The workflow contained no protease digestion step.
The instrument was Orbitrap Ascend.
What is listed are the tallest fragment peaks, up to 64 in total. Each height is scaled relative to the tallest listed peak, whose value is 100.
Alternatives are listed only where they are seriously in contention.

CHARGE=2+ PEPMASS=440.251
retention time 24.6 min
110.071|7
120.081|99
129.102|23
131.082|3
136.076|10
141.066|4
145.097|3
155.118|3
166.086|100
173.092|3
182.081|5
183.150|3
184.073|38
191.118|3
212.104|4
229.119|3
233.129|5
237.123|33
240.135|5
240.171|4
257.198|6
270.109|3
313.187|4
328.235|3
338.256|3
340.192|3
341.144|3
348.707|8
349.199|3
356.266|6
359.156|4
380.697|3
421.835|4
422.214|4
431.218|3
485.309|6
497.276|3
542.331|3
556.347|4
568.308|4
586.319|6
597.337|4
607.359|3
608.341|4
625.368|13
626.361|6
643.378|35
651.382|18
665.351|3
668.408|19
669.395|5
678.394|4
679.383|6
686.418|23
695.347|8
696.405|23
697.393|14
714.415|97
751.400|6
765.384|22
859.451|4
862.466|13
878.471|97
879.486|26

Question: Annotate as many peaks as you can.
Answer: y1 +F 166.086, y2 +A 237.123, y7 751.400, b2 +KK 257.198, b3 +V 356.266, b4 +E 485.309, b5 +G 542.331, b6 +T 643.378, b7 +A 714.415, b2-NH3 240.171, b3-H2O 338.256, b6-H2O 625.368, b6-H2O 2+ 313.187, b7-H2O 696.405, b7-NH3 697.393, b7-H2O 2+ 348.707, b7-NH3 2+ 349.199, a7 686.418, internal-TA-CO 145.097, internal-TA 173.092, internal-VE 229.119, internal-EGTA 359.156, imm(F) 120.081

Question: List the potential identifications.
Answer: {"KKVEGTAF": 0.99}

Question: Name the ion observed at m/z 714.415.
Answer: The peak at m/z 714.415 is assigned to b7, which represents the first 7 residues (KKVEGTA), charge 1+.

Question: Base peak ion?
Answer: The peak at m/z 166.086 is the ion y1, which here means the last residue (F), charge 1+.

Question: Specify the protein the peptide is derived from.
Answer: Complement C3 (C3, P01024), residues 263 to 270.

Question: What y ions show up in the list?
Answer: y1, y2 and y7.